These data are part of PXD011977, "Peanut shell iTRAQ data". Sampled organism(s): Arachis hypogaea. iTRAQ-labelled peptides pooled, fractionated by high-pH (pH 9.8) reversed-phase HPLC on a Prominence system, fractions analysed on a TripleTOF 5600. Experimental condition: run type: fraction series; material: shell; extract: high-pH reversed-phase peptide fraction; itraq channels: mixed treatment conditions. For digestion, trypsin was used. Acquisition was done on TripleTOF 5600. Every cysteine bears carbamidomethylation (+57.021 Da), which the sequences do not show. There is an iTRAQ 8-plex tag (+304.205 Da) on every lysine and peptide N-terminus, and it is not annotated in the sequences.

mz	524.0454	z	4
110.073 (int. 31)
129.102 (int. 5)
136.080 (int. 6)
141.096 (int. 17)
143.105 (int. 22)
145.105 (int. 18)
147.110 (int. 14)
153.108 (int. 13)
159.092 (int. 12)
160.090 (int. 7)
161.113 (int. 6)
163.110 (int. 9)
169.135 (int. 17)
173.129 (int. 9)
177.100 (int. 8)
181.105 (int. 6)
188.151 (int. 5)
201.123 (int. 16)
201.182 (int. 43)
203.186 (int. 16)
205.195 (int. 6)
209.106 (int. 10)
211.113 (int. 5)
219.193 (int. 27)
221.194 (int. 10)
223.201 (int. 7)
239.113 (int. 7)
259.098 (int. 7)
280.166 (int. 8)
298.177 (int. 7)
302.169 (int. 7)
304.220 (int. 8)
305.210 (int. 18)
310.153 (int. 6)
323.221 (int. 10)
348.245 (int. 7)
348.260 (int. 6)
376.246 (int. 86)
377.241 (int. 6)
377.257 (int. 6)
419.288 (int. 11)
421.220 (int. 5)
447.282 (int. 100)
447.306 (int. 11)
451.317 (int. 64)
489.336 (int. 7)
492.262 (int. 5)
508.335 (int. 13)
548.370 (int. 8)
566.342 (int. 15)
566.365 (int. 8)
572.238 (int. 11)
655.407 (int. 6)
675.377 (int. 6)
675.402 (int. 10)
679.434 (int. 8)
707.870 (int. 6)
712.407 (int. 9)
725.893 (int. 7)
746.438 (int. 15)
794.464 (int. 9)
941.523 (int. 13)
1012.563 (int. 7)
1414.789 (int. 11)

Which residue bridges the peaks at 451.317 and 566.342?
The residue matching the gap of 115.025 is aspartate (D), residue mass 115.027.

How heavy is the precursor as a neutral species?
The value is 2092.152 Da, the product of (m/z − 1.00728) and 4.

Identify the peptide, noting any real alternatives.
AAPVTVTHAFDLDK
Reliability: 99%

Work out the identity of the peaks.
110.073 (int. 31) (Imm-H)
129.102 (int. 5) (?)
136.080 (int. 6) (?)
141.096 (int. 17) (?)
143.105 (int. 22) (?)
145.105 (int. 18) (?)
147.110 (int. 14) (?)
153.108 (int. 13) (?)
159.092 (int. 12) (?)
160.090 (int. 7) (?)
161.113 (int. 6) (?)
163.110 (int. 9) (?)
169.135 (int. 17) (?)
173.129 (int. 9) (VT-CO internal)
177.100 (int. 8) (?)
181.105 (int. 6) (?)
188.151 (int. 5) (?)
201.123 (int. 16) (VT internal)
201.182 (int. 43) (?)
203.186 (int. 16) (?)
205.195 (int. 6) (?)
209.106 (int. 10) (?)
211.113 (int. 5) (?)
219.193 (int. 27) (?)
221.194 (int. 10) (?)
223.201 (int. 7) (?)
239.113 (int. 7) (TH internal)
259.098 (int. 7) (?)
280.166 (int. 8) (PVT-H2O internal)
298.177 (int. 7) (PVT internal)
302.169 (int. 7) (TVT internal)
304.220 (int. 8) (?)
305.210 (int. 18) (tag ion)
310.153 (int. 6) (?)
323.221 (int. 10) (?)
348.245 (int. 7) (?)
348.260 (int. 6) (a1)
376.246 (int. 86) (b1)
377.241 (int. 6) (?)
377.257 (int. 6) (?)
419.288 (int. 11) (a2)
421.220 (int. 5) (?)
447.282 (int. 100) (b2)
447.306 (int. 11) (?)
451.317 (int. 64) (y1)
489.336 (int. 7) (?)
492.262 (int. 5) (?)
508.335 (int. 13) (?)
548.370 (int. 8) (?)
566.342 (int. 15) (y2)
566.365 (int. 8) (?)
572.238 (int. 11) (?)
655.407 (int. 6) (?)
675.377 (int. 6) (y9 2+)
675.402 (int. 10) (?)
679.434 (int. 8) (y3)
707.870 (int. 6) (?)
712.407 (int. 9) (?)
725.893 (int. 7) (y10 2+)
746.438 (int. 15) (?)
794.464 (int. 9) (y4)
941.523 (int. 13) (y5)
1012.563 (int. 7) (y6)
1414.789 (int. 11) (b11)

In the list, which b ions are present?
b1, b2 and b11.

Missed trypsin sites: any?
Missed cleavages: none.

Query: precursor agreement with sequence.
Calculation gives m/z 524.0517, hence an error of -12.1 ppm.

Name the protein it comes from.
Legume lectin domain-containing protein (Ahy_A07g036504, A0A445CGB9), residues 188 to 201 (not unique: other genes encoding it, 1).